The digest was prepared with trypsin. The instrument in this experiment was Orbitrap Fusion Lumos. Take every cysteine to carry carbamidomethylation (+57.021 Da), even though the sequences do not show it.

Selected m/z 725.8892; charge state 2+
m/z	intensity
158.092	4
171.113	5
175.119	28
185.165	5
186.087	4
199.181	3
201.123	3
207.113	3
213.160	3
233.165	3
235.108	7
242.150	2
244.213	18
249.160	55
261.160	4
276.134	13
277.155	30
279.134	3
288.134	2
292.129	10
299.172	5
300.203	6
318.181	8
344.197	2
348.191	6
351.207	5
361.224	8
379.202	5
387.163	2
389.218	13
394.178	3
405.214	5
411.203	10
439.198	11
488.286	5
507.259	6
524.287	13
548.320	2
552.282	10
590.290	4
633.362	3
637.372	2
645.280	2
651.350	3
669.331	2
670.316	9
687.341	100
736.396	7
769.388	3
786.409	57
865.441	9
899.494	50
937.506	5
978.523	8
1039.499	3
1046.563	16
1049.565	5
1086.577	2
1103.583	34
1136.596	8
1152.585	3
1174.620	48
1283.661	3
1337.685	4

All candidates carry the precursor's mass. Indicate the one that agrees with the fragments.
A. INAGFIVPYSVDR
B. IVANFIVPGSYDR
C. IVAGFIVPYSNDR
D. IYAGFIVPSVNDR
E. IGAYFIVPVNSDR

Answer: D
Totals of matched b and y ions: 5 for A, 3 for B, 4 for C, 13 for D and 11 for E.

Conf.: very high
Fragment matches:
- y6+, 687.341
- y7+, 786.409
- a2+, 249.160
- y8+, 899.494
- y11+, 1174.620
- y10+, 1103.583
- b2+, 277.155
- y1+, 175.119
- y9+, 1046.563
- AGF internal, 276.134
- AGFI internal, 389.218
- a5+, 524.287
- YAGF internal, 439.198
- b5+, 552.282
- YAG internal, 292.129
- y6-NH3+, 670.316
- GFI internal, 318.181
- YA internal, 235.108
- b3+, 348.191
- IV-CO internal, 185.165
- b4+, 405.214
- y1-NH3+, 158.092
- y5+, 590.290
- y12+, 1337.685
- FI internal, 261.160
- y7-NH3+, 769.388
- YA-CO internal, 207.113
- FI-CO internal, 233.165
- IV internal, 213.160
- y3-NH3+, 387.163
- y6-H2O+, 669.331